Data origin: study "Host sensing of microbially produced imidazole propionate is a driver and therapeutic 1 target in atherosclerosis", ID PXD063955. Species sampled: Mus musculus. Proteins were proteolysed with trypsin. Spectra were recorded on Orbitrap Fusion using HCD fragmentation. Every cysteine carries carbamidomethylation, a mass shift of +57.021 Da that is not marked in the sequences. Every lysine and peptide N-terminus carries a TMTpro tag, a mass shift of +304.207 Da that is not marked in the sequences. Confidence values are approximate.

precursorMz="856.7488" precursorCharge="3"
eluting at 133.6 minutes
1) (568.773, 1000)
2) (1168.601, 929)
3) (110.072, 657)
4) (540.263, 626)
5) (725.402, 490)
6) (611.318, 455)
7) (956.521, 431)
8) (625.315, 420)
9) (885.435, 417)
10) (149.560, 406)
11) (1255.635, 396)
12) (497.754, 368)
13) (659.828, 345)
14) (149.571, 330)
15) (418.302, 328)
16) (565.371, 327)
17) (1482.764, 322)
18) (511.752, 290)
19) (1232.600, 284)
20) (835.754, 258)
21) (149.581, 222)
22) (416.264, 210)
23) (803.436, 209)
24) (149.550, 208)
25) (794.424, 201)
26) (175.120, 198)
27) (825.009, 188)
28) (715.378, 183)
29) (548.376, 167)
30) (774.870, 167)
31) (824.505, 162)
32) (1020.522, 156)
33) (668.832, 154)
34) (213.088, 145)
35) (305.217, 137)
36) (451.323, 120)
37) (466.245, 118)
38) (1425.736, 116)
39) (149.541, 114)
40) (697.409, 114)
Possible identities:
* IFCCHGGLSPDLQSM[Oxidation]EQIR	confident
PTMs: oxidation on M15
Formula: C102[13C]7H175N29[15N]2O34S3
Monoisotopic mass: 2567.2255 Da
Bond coverage: 12 of 18
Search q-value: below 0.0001
Order taken from the database: P10-D11, L12-E16, Q17-I18
Peak annotations: 110.07 -> immonium H, 175.12 -> y1, 213.09 -> int(PD), 305.22 -> tag ion, 416.26 -> y3, 418.30 -> b1, 511.75 -> b5^2+, 540.26 -> b6^2+, 565.37 -> b2, 568.77 -> b7^2+, 625.32 -> b8^2+, 659.83 -> b9-H2O^2+, 668.83 -> b9^2+, 697.41 -> a3, 715.38 -> y6-CH4SO, 725.40 -> b3, 774.87 -> b11^2+, 885.44 -> b4, 956.52 -> y8-CH4SO, 1020.52 -> y8, 1168.60 -> y10-CH4SO, 1232.60 -> y10, 1255.64 -> y11-CH4SO, 1425.74 -> y13-CH4SO, 1482.76 -> y14-CH4SO